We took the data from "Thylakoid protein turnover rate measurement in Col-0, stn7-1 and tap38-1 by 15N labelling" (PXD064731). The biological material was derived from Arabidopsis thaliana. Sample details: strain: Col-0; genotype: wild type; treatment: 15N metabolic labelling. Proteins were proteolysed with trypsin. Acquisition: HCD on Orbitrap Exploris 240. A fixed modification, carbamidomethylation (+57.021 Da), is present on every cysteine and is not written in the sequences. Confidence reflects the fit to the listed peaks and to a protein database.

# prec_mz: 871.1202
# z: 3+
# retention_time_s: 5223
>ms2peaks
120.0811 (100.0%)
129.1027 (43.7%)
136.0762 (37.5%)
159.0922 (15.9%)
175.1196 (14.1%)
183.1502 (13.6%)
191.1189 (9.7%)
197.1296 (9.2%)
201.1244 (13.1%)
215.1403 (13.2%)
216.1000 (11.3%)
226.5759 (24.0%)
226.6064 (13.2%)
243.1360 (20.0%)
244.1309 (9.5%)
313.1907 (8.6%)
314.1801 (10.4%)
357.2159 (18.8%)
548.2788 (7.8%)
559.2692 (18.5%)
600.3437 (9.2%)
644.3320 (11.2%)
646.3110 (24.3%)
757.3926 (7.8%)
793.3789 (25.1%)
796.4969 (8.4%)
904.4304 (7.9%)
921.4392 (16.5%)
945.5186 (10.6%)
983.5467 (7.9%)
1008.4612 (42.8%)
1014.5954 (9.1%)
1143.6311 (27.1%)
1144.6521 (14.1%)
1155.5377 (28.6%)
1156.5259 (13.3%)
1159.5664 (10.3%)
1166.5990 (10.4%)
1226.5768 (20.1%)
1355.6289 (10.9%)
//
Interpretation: LKLELAQFAELEAFSQFSSDLD[Dehydrated]K (fairly confident, 85%)
Calculated monoisotopic mass: 2610.3217 Da
Error: +6.5 ppm
Share of listed intensity explained: 59%
Bonds covered: 12 of 22
Source protein: ATP synthase subunit alpha, chloroplastic (atpA, P56757)
Taxon: Arabidopsis thaliana
Order not fixed by the main ion series: L1-Q7, F8-A9, E10-L11, S19-D20, D22-K23
Peak annotations:
- 244.1309: y2 +D[Dehydrated]K
- 357.2159: y3 +L
- 559.2692: y5 +SD
- 646.3110: y6 +S
- 793.3789: y7 +F
- 921.4392: y8 +Q
- 1008.4612: y9 +S
- 1155.5377: y10 +F
- 1226.5768: y11 +A
- 1355.6289: y12 +E
- 796.4969: b7
- 1014.5954: b9 +FA
- 129.1027: y1-18
- 215.1403: int. LE-28
- 216.1000: int. SQ
- 243.1360: int. LE
- 313.1907: int. LAQ
- 120.0811: immonium F